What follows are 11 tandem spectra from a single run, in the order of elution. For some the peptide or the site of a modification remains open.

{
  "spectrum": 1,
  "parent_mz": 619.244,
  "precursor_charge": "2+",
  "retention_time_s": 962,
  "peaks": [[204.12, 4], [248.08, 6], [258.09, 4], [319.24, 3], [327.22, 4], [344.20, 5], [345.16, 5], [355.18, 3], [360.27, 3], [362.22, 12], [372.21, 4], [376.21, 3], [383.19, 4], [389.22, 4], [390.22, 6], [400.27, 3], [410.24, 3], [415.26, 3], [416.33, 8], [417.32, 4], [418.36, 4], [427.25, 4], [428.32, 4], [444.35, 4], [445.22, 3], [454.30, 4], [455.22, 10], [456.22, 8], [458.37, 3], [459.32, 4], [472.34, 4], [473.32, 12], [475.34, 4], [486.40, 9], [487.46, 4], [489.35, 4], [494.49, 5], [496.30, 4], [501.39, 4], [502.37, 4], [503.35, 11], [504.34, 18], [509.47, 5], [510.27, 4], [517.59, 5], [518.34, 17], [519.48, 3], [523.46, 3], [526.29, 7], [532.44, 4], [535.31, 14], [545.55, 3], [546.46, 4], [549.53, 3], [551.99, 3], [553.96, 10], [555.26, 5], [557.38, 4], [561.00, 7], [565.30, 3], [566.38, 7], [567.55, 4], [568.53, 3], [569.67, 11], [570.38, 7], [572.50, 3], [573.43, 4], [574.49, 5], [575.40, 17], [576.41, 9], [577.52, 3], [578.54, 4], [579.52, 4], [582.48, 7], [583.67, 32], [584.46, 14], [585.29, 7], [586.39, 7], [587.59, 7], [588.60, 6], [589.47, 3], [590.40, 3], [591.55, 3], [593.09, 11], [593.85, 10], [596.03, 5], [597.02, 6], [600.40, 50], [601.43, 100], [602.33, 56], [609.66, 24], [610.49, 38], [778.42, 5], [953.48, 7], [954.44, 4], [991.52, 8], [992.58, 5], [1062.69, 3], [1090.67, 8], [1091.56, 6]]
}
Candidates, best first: no peptide assigned

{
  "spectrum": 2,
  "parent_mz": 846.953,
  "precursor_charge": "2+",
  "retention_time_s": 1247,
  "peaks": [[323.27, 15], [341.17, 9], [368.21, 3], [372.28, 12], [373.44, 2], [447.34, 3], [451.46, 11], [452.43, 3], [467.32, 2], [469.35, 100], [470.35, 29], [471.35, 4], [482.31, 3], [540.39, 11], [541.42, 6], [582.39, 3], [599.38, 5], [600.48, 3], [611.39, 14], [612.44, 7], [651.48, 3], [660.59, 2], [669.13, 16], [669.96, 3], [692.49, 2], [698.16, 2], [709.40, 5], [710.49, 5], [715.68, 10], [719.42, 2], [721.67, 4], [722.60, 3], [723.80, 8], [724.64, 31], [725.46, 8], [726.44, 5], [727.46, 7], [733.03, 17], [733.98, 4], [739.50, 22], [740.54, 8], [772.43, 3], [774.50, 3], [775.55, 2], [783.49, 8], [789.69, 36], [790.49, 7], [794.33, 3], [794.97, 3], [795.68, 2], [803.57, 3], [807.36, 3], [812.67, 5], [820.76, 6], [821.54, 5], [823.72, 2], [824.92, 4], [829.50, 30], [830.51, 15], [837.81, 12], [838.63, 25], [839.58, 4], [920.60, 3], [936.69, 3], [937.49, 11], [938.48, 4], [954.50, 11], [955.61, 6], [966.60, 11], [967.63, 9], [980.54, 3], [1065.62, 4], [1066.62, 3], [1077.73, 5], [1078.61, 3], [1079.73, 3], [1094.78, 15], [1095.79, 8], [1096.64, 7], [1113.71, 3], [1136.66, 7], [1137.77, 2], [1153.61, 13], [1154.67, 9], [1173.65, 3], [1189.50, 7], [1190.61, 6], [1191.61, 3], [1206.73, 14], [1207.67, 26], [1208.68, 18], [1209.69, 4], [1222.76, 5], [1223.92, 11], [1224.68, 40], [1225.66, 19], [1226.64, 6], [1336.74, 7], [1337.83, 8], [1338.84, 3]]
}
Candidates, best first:
  DIQNQQQVQAAPPKK [99%]
Modifications: none
Protein's organism: Butyrivibrio fibrisolvens
Labelled peaks:
ion	m/z
y3	372.28
y3 M+1	373.44
y4	469.35
y4 M+1	470.35
y5	540.39
b5	599.38
b5 M+1	600.48
y6	611.39
y6 M+1	612.44
y12++	669.13
b6-H2O	709.40
b6	727.46
y13++	733.03
y7	739.50
y7 M+1	740.54
y14++	789.69
parent-H2O++	837.81
b8-NH3	937.49
b8-NH3 M+1	938.48
b8	954.50
b8 M+1	955.61
y9	966.60
y9 M+1	967.63
b9-NH3	1065.62
b9-NH3 M+1	1066.62
y10-NH3	1077.73
y10-NH3 M+1	1078.61
y10	1094.78
y10 M+1	1095.79
b10-NH3	1136.66
b10-NH3 M+1	1137.77
b10	1153.61
b10 M+1	1154.67
b11-NH3	1207.67
b11-NH3 M+1	1208.68
y11	1222.76
b11	1224.68
b11 M+1	1225.66
y12	1336.74

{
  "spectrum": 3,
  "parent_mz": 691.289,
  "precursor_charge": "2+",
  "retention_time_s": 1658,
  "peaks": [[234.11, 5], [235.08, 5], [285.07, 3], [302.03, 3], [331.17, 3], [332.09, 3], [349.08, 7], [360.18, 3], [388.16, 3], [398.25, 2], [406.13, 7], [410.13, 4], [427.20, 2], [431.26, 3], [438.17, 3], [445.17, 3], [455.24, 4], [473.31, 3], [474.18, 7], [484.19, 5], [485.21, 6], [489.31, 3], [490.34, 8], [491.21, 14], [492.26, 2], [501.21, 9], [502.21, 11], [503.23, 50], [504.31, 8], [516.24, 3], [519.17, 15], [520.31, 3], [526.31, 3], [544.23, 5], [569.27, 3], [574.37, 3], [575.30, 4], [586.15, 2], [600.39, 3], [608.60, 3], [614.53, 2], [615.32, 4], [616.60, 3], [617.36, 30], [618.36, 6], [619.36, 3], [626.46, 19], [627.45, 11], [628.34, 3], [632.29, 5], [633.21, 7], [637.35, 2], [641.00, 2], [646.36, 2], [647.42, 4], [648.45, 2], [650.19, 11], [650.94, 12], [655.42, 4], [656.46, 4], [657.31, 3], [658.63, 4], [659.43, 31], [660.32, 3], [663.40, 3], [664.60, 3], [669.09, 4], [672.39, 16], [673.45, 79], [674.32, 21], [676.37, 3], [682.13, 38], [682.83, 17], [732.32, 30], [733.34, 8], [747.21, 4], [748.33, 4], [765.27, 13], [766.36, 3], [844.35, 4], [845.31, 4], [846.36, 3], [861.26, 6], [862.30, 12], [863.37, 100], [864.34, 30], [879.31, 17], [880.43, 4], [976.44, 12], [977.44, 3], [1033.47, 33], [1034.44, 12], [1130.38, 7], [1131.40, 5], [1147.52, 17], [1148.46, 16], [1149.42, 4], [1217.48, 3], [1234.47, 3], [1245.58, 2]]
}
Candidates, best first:
  M(ox)SNGIMDNPGDSK [99%]
Modifications: oxidation on M1
Protein's organism: Butyrivibrio fibrisolvens
Labelled peaks:
ion	m/z
y2	234.11
y5-H2O	485.21
a5	491.21
b5-H2O	501.21
b5-NH3	502.21
y5	503.23
y5 M+1	504.31
b5	519.17
b5 M+1	520.31
y6	617.36
y6 M+1	618.36
b6-H2O	632.29
b6-NH3	633.21
b6	650.19
parent-H2O++	682.13
y7	732.32
y7 M+1	733.34
b7-H2O	747.21
b7-NH3	748.33
b7	765.27
b7 M+1	766.36
y8-H2O	845.31
b8-H2O	861.26
b8-NH3	862.30
y8	863.37
y8 M+1	864.34
b8	879.31
b8 M+1	880.43
y9	976.44
y9 M+1	977.44
y10	1033.47
y10 M+1	1034.44
b11-H2O	1130.38
y11	1147.52
b11	1148.46
b11 M+1	1149.42
y12	1234.47

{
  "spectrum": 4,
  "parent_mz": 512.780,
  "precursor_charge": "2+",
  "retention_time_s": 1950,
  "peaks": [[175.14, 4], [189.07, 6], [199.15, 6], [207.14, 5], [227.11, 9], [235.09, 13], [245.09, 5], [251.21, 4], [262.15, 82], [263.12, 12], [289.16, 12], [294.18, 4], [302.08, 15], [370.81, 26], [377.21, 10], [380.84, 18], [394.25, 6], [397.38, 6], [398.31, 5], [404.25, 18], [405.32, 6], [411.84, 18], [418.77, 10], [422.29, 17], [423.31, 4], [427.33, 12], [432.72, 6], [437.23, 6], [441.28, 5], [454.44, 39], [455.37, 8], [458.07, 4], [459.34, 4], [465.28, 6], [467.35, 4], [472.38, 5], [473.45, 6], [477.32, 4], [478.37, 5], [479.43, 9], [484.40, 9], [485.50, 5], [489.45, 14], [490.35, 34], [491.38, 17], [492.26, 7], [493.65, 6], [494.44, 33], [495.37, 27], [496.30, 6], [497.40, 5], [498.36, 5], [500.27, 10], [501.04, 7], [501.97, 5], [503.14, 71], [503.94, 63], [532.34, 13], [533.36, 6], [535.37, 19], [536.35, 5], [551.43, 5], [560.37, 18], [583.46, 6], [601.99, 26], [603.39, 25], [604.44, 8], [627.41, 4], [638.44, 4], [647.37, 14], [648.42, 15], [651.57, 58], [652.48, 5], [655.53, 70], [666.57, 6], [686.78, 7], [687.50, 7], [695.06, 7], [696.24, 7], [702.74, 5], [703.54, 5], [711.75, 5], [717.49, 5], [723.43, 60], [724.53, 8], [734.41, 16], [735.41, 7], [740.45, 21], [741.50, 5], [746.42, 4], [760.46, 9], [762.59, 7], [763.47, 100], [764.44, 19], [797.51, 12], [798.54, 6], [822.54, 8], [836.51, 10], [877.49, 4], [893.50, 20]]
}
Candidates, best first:
  GNIHILDSR [99%]
Modifications: none
Protein's organism: Butyrivibrio fibrisolvens
Labelled peaks:
ion	m/z
y1	175.14
y2	262.15
y6++	370.81
y3	377.21
b4-H2O	404.25
b4	422.29
b4 M+1	423.31
y7++	427.33
y4-H2O	472.38
y8++	484.40
y4	490.35
b5	535.37
b5 M+1	536.35
y5	603.39
y5 M+1	604.44
b6	648.42
y6-NH3	723.43
y6-NH3 M+1	724.53
y6	740.45
y6 M+1	741.50
b7-NH3	746.42
b7	763.47
b7 M+1	764.44
a8	822.54
y7-NH3	836.51

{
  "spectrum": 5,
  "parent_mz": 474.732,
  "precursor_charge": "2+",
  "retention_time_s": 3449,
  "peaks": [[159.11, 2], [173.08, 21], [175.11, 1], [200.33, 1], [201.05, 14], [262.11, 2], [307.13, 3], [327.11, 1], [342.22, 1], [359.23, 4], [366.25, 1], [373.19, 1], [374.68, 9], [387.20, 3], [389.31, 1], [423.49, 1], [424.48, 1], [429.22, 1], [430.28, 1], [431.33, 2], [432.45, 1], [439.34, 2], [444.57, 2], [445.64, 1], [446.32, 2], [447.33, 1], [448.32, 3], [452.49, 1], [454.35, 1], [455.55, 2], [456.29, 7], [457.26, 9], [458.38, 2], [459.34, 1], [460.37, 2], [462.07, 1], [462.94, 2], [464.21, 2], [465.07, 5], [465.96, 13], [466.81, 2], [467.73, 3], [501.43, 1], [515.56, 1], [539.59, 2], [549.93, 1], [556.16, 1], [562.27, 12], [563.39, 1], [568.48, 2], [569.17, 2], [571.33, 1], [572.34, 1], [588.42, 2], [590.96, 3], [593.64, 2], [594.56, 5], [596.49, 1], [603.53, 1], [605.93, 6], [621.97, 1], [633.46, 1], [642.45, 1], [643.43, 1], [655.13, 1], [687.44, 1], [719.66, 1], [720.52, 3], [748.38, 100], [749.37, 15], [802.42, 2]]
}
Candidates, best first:
  SLWNWDK [90%]
Modifications: none
Protein's organism: Butyrivibrio fibrisolvens
Labelled peaks:
ion	m/z
a2	173.08
b2	201.05
y2	262.11
a3	359.23
y5++	374.68
b3	387.20
y3	448.32
parent-H2O++	465.96
y4	562.27
y4 M+1	563.39
y5	748.38
y5 M+1	749.37

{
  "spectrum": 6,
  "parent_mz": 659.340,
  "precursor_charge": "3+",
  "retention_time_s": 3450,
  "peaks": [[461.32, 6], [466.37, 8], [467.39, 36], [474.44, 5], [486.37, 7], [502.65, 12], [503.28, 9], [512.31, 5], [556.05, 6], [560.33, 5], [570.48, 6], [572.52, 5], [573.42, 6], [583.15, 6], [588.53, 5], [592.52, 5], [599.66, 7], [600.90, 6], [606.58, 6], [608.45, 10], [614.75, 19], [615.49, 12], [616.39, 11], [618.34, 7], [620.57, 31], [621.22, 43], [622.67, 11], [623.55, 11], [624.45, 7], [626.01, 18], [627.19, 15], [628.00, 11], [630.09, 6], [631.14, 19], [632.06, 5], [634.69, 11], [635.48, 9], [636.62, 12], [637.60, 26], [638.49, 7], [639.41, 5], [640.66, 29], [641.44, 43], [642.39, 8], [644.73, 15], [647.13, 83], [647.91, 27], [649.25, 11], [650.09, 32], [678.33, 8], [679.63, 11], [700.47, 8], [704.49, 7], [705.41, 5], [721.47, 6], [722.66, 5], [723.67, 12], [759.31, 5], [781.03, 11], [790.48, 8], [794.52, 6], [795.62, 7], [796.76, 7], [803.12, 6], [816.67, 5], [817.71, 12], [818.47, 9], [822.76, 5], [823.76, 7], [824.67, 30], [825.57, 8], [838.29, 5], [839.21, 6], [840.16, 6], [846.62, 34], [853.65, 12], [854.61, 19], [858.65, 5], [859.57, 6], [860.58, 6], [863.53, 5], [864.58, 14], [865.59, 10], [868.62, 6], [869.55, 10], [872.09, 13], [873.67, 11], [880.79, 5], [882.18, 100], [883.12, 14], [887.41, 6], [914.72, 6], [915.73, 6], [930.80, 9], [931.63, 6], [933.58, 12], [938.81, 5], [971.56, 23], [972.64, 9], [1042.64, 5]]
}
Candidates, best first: not identified

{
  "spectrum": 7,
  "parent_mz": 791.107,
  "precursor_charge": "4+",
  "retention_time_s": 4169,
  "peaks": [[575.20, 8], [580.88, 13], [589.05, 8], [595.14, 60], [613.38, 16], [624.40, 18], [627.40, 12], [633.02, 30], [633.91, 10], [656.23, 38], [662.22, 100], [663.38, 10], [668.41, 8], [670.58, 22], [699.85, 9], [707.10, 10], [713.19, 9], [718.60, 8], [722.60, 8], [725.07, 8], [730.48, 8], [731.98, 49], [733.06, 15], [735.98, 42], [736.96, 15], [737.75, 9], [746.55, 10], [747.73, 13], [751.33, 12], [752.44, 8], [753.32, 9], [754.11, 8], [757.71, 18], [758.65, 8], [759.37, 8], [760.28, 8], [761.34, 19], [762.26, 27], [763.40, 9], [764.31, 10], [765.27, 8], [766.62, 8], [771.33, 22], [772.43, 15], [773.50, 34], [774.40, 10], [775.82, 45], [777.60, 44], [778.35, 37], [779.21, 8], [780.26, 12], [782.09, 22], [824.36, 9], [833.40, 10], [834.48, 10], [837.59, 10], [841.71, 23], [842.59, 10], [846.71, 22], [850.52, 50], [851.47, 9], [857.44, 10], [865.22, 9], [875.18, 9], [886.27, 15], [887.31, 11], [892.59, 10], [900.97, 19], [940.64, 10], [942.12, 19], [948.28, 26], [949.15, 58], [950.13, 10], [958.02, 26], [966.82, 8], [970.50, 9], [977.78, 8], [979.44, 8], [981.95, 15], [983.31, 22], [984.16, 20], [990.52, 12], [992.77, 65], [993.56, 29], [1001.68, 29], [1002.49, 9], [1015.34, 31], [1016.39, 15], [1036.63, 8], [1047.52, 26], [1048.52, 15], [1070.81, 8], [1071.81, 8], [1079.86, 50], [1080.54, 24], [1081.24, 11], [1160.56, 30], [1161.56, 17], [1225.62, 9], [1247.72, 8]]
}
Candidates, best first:
  VPYEWSLDGISNTQTMNPASLGHDDEER [99%]
Modifications: none
Protein's organism: Butyrivibrio fibrisolvens
Labelled peaks:
ion	m/z
y13++	735.98
b6	762.26
b6 M+1	763.40
y15++	850.52
y7 or b7-H2O	857.44
y16++	900.97
y17++	958.02
y8	970.50
b8	990.52
y18++	1001.68
b9	1047.52
b9 M+1	1048.52
b10	1160.56
b10 M+1	1161.56
y11	1225.62
b11	1247.72

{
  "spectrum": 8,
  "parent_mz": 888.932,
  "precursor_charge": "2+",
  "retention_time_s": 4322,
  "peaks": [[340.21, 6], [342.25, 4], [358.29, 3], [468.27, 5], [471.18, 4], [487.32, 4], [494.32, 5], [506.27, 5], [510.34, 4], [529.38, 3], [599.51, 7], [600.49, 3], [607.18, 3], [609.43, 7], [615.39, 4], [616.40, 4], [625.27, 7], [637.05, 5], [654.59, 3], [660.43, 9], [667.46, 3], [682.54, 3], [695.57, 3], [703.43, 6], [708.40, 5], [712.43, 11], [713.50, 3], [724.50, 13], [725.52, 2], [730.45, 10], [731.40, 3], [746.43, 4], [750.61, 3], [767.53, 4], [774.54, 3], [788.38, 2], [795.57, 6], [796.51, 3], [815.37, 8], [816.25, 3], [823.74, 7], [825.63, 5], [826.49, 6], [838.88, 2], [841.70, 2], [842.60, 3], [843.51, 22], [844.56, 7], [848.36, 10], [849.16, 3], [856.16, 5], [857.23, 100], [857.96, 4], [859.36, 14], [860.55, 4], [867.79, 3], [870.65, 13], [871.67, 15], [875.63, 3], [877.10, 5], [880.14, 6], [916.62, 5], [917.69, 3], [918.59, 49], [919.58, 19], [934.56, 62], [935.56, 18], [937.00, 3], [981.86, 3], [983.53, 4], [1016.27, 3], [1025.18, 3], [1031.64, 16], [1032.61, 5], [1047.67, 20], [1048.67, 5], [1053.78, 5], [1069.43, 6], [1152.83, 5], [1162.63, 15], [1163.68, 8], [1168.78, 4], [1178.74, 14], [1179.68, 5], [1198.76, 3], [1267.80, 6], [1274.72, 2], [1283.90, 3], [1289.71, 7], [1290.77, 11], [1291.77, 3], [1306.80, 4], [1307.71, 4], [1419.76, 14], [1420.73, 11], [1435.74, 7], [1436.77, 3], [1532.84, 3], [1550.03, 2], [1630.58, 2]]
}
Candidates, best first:
  MPIEQMLPIVDTM(ox)DK [99%]
Modifications: oxidation on M13
Protein's organism: Butyrivibrio fibrisolvens
Labelled peaks:
ion	m/z
b3	342.25
y4	510.34
b5	599.51
b5 M+1	600.49
y5	625.27
b6-H2O	712.43
y6	724.50
y6 M+1	725.52
b6	730.45
b6 M+1	731.40
b7-NH3	826.49
b7	843.51
b7 M+1	844.56
y8-H2O	916.62
y8-H2O M+1	917.69
y8	934.56
y8 M+1	935.56
y9	1047.67
y9 M+1	1048.67
b9	1053.78
b10	1152.83
y10	1178.74
y10 M+1	1179.68
b11	1267.80
y11-NH3	1289.71
y11	1306.80
y11 M+1	1307.71
y12	1435.74
y12 M+1	1436.77

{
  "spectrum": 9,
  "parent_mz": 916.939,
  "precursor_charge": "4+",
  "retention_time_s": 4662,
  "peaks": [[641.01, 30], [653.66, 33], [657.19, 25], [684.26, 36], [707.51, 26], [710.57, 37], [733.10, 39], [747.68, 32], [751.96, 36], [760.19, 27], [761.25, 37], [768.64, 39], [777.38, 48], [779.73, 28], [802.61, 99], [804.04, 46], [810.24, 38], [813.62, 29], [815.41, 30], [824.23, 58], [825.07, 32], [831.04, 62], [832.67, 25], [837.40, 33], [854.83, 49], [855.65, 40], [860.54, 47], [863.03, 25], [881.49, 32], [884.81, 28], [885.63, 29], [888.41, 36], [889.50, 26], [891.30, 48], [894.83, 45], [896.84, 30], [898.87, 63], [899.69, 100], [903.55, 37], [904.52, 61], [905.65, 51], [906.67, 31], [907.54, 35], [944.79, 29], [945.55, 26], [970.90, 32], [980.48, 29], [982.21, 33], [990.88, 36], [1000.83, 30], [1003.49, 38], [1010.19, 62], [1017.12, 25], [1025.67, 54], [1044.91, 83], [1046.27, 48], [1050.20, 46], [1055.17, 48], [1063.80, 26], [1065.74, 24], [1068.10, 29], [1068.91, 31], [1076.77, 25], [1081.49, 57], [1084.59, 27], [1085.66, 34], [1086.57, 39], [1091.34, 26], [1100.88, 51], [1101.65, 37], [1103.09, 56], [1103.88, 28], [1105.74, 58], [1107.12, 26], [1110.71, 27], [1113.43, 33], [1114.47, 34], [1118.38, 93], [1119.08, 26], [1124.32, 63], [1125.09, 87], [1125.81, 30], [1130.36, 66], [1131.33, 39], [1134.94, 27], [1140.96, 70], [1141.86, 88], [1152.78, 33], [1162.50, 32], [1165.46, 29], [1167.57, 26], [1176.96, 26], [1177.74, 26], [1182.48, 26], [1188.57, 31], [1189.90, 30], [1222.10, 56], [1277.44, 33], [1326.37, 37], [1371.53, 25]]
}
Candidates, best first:
  YLDTFNDGATNTAATEEMIAALAGDNSEAATFIKK [90%]
Modifications: none
Protein's organism: Butyrivibrio fibrisolvens
Labelled peaks:
ion	m/z
y12++	641.01
y6	707.51
y17++	860.54
y8	907.54
b9-NH3	980.48
y20++	1055.17
b20++	1065.74
y21++	1105.74
y23++	1176.96

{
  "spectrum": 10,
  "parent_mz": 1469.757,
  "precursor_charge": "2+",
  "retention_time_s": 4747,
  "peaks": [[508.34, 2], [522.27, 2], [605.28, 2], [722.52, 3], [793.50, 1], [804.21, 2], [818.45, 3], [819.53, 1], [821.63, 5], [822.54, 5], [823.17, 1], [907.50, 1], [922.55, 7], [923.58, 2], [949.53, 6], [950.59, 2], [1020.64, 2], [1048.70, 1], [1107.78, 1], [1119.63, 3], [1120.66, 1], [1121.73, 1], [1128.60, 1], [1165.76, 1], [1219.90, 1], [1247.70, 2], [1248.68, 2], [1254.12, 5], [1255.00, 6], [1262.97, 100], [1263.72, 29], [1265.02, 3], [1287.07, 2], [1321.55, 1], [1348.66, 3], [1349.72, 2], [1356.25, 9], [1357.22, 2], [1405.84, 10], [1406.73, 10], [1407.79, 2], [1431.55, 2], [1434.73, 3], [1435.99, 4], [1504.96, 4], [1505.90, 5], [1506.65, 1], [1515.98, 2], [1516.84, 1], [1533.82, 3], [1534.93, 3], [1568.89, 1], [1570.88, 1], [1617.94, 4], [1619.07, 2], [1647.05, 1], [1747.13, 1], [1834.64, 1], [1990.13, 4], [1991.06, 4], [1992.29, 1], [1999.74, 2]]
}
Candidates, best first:
  DLGEPPLVTPSSQIVGTQAVMNVLMGER [99%]
Modifications: none
Protein's organism: Butyrivibrio fibrisolvens
Labelled peaks:
ion	m/z
y5	605.28
b7	722.52
y7	818.45
y7 M+1	819.53
b8	821.63
b9	922.55
b9 M+1	923.58
y8	949.53
y8 M+1	950.59
y10	1119.63
y10 M+1	1120.66
y11	1247.70
y24++	1262.97
y12	1348.66
y12 M+1	1349.72
y13	1405.84
a14	1406.73
b14	1434.73
y14	1504.96
a15	1505.90
b15	1533.82
b15 M+1	1534.93
y15	1617.94
y15 M+1	1619.07
b20	1990.13
b20 M+1	1991.06

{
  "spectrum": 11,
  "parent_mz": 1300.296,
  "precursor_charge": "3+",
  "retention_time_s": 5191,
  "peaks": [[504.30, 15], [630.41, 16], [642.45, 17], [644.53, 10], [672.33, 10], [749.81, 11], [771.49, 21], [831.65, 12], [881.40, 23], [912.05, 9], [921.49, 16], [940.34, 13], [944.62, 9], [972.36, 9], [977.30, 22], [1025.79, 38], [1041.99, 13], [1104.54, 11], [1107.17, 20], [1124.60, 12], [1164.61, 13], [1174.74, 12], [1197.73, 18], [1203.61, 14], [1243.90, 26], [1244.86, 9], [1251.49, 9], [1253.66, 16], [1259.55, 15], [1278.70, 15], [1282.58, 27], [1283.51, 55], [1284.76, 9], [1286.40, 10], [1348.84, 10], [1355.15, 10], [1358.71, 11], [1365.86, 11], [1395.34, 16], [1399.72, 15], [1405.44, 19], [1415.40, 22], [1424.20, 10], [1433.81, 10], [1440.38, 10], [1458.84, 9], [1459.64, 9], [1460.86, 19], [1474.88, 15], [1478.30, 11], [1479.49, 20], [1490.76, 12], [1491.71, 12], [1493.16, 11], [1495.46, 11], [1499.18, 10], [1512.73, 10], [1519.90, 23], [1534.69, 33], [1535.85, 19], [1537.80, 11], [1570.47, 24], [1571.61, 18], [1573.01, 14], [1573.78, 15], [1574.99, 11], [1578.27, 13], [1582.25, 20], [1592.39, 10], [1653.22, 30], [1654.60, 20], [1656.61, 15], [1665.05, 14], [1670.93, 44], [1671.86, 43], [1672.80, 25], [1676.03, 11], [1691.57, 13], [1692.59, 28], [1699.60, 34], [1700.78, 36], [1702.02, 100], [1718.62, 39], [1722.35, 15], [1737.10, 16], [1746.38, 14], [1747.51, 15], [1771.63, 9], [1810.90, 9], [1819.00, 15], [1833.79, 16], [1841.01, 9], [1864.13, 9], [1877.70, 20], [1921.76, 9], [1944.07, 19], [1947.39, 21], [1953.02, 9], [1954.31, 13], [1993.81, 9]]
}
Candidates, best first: unknown

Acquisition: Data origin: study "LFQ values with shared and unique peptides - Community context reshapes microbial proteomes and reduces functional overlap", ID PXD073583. Synthetic consortia of gut-derived bacteria were grown as single cultures, pairwise cultures and four-member communities in YCFA medium with wheat straw fiber or fructose as the carbon source. Proteomes of cell pellets and supernatants were profiled to test how community partners, versus carbon source, shape each species' protein abundance and functional overlap. Sample conditions: medium: YCFA medium. The protein sample was treated with trypsin for digestion. Tandem mass spectra were obtained by CID. Expect fragment mass errors of up to 0.5 m/z.